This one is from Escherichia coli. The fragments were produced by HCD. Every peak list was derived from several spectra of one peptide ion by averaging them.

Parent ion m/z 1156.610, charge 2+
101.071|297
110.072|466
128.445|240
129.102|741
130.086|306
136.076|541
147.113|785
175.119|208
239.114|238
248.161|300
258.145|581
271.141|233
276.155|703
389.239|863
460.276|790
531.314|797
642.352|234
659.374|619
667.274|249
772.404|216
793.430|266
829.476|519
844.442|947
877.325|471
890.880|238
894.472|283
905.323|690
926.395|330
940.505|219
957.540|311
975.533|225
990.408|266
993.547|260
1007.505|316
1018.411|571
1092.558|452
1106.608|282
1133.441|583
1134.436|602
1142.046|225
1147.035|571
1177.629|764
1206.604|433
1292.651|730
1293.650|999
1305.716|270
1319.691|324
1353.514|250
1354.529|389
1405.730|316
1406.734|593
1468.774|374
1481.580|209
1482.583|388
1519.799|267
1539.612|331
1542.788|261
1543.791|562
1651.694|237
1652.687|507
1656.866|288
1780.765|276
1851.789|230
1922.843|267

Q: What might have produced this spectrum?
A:
* DISVQLHTVIAQYPGAELETK (0.99)

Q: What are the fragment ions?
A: {"y1": 147.11, "y2": 248.16, "y8": 844.44, "y9": 1007.51, "y11": 1206.60, "y12": 1319.69, "y14": 1519.80, "y15": 1656.87, "b7": 793.43, "b8": 894.47, "b9": 993.55, "b10": 1106.61, "b12": 1305.72, "b13": 1468.77, "y1-H2O": 129.10, "y1-NH3": 130.09, "y17-H2O++": 940.51, "b9-H2O": 975.53, "Q immonium": 101.07, "H immonium": 110.07, "Y immonium": 136.08}

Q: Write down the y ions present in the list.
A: y1, y2, y8, y9, y11, y12, y14 and y15.

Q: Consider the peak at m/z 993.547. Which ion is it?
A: The annotation at m/z 993.547 is b9, which stands for the first 9 residues (DISVQLHTV), charge 1+.

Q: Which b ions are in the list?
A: b7, b8, b9, b10, b12 and b13.